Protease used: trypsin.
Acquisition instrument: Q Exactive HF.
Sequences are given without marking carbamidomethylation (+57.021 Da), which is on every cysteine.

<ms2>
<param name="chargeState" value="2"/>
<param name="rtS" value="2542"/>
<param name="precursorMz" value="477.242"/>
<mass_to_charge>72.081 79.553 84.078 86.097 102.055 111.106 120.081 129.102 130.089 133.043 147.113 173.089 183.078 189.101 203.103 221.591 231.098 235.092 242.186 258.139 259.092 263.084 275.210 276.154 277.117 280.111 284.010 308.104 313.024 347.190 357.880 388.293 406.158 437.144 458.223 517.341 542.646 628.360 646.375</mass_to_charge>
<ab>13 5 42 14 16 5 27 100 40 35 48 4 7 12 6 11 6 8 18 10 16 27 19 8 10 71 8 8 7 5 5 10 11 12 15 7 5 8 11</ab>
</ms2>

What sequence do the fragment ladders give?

The precursor has m/z 477.242 and charge 2+, which gives a neutral mass of 952.469 Da.

y ladder, starting at 19.018 for water plus a proton, read from the C-terminus:
y1 147.113: +128.095 = K
y2 275.210: +128.097 = K
y3 388.293: +113.083 = L/I
y4 517.341: +129.048 = E
y5 646.375: +129.034 = E
Interval from the last y ion to the full peptide (MH+): 307.10 = a gap, perhaps C(+57.02) + F

b ions, from the N-terminus, starting at a proton (1.007):
b2 308.104: +307.097 = a gap, perhaps C(+57.02) + F
b3 437.144: +129.040 = E

These singly charged ions give only part of the sequence: [307.097]EELKK. Any L could be I.

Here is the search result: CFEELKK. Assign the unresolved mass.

307.097 Da is C(cam)F, whose residues add up to 307.099.
Whole peptide: calculated 952.469 Da, measured 952.469.

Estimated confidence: 99%
Fragment matches:
- y1-18, 129.102
- a2, 280.111
- y1, 147.113
- y1-17, 130.089
- a1, 133.043
- immonium F, 120.081
- y2, 275.210
- internal-LK, 242.186
- internal-EE, 259.092
- immonium E, 102.055
- immonium L/I, 86.097
- b3, 437.144
- y5, 646.375
- internal-FEE, 406.158
- internal-FE, 277.117
- y3, 388.293
- b2, 308.104
- y5-18, 628.360
- y4, 517.341
- internal-EE-28, 231.098